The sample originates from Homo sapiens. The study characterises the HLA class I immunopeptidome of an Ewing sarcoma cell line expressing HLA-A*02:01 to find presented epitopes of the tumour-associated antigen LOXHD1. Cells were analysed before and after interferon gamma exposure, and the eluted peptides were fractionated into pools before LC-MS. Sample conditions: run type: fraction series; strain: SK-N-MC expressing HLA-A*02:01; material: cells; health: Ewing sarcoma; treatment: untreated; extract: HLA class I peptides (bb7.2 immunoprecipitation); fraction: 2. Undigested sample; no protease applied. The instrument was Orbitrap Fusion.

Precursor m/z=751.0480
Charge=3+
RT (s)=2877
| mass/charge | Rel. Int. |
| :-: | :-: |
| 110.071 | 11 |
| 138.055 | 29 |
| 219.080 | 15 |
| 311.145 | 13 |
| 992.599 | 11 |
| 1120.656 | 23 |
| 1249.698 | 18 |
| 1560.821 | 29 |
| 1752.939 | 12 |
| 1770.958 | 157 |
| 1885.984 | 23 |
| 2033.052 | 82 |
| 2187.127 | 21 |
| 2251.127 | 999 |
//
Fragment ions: y9 at 992.599, y11 +GA at 1120.656, y12 +E at 1249.698, y15 +SSH at 1560.821, y17 +PL at 1770.958, y18 +D at 1885.984, y19 +F at 2033.052, b2 +AM(ox) at 219.080, y17-H2O at 1752.939, precursor at 2251.127, immonium H at 110.071
Best match: AM(ox)FDPLSSHEGASAVVRPKVH
Probability: 90%
Close rivals: none in contention
Mods: oxidation on M2; Monoisotopic mass: 2250.1215 Da; Bonds covered: 7 of 20; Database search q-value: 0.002; Taxon: Homo sapiens; Neutral mass: 2250.122 Da